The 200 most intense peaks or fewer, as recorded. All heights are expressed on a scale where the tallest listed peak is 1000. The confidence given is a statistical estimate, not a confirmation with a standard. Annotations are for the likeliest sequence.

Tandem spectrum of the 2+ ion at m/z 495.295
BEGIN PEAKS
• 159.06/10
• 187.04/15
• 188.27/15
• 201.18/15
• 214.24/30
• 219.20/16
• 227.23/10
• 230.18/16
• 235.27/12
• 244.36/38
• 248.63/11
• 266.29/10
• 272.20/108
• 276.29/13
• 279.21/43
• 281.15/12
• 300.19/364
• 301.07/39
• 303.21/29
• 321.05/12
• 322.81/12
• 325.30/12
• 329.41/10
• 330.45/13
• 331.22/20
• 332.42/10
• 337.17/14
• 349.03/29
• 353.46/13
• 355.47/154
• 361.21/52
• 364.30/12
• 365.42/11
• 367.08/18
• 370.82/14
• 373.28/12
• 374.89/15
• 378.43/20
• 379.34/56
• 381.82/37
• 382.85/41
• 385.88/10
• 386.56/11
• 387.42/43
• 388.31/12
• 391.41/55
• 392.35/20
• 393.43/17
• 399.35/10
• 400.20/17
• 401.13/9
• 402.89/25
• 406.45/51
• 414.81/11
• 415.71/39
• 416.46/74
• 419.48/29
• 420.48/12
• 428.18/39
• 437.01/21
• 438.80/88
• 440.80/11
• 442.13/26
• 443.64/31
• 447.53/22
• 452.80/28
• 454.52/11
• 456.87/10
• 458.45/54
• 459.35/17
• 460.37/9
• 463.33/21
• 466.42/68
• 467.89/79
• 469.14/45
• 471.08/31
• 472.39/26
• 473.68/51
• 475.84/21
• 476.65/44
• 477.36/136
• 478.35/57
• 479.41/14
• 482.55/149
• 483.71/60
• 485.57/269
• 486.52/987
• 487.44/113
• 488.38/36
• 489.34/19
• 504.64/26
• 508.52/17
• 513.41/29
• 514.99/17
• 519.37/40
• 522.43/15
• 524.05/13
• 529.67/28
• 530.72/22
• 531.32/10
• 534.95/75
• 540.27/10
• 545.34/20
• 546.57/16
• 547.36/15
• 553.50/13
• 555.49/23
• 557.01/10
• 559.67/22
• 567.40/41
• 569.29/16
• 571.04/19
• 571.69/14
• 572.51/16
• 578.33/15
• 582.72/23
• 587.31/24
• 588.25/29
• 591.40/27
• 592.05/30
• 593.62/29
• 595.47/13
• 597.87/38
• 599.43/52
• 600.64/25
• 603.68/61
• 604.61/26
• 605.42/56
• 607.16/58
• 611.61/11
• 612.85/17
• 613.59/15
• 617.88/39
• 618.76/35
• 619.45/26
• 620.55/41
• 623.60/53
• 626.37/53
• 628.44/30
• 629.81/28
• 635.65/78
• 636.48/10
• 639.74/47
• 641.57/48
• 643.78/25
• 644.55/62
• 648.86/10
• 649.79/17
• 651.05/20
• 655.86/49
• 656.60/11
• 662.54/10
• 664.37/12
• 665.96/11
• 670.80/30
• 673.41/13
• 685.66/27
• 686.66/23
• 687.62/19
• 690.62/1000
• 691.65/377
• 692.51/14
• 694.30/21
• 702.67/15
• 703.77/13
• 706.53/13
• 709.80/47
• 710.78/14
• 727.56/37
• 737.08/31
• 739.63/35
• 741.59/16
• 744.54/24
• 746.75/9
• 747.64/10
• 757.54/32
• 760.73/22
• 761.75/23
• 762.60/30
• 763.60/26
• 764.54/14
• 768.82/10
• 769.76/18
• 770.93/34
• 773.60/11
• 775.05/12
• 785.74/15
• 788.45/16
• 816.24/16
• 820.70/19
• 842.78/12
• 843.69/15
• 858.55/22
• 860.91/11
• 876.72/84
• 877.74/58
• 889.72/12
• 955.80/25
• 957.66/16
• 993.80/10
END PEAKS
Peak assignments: 244.36: y(2), 391.41: y(3), 690.62: y(6), 876.72: y(7), 438.80: y(7)^2, 300.19: b(2), 387.42: b(3), 272.20: a(2), 388.31: b(3) M+1, 392.35: y(3) M+1, 691.65: y(6) M+1, 877.74: y(7) M+1
Plausible peptides:
* IWSVLFPK: 0.95
PTMs: none | Chemical formula: C51H76N10O10 | Calculated monoisotopic mass: 988.5746 Da | Intensity explained: 26% | Backbone bonds with an ion: 5 of 7 | Neutral mass: 988.575 Da | Order not shown by the fragments: V4-L5, P7-K8

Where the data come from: The analysed material came from Selaginella moellendorffii. Conditions of this sample: run type: fraction series; material: green tissue; extract: native protein extract, size exclusion chromatography; fraction: SEC fraction 12. Peptides were generated by digestion with trypsin. These spectra were measured on Orbitrap Fusion Lumos. Fragments were measured at unit resolution, so match them within 0.5 m/z.